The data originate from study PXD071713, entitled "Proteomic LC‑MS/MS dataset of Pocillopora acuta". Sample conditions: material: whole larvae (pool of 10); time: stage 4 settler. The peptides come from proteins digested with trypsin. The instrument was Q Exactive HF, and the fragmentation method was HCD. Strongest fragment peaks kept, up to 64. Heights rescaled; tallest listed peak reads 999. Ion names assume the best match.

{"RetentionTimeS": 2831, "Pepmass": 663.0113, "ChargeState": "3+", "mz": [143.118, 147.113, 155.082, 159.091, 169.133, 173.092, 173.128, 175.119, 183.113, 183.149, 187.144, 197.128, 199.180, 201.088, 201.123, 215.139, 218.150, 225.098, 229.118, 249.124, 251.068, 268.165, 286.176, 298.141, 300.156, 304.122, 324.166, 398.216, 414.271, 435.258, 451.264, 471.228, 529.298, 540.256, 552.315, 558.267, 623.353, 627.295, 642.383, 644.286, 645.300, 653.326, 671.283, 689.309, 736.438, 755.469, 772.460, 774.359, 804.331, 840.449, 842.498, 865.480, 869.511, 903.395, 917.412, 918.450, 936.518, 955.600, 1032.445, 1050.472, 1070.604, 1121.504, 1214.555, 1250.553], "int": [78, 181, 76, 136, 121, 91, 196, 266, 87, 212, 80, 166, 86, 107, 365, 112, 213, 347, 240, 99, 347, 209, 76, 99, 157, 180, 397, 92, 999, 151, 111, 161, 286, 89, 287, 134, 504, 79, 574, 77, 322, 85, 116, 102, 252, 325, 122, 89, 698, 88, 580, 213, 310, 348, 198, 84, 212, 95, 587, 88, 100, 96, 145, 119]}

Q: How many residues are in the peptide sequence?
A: A total of 18 residues.

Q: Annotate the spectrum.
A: 147.113 -> y1, 169.133 -> int(PV-CO), 197.128 -> int(PV), 201.123 -> y2-NH3, 218.150 -> y2, 225.098 -> b2, 229.118 -> int(DI), 268.165 -> int(PVA), 324.166 -> b3, 414.271 -> y4, 471.228 -> b4, 529.298 -> y5, 540.256 -> b5-H2O, 558.267 -> b5, 642.383 -> y6, 689.309 -> b6, 755.469 -> y7, 804.331 -> b7, 842.498 -> y8, 917.412 -> b8, 1032.445 -> b9, 1070.604 -> y10, 1214.555 -> b11-H2O

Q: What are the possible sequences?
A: SHVFSMDIDLSLLDPVAK - 99%

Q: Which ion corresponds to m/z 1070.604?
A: Ion y10 is the peak at m/z 1070.604: the last 10 residues (DLSLLDPVAK), charge 1+.

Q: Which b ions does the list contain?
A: b2, b3, b4, b5, b6, b7, b8 and b9.

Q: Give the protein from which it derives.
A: Uncharacterized protein (pdam_00003089, A0A3M6T9N5, Pocillopora damicornis), residues 9 to 26; it is shared, with other genes numbering 1.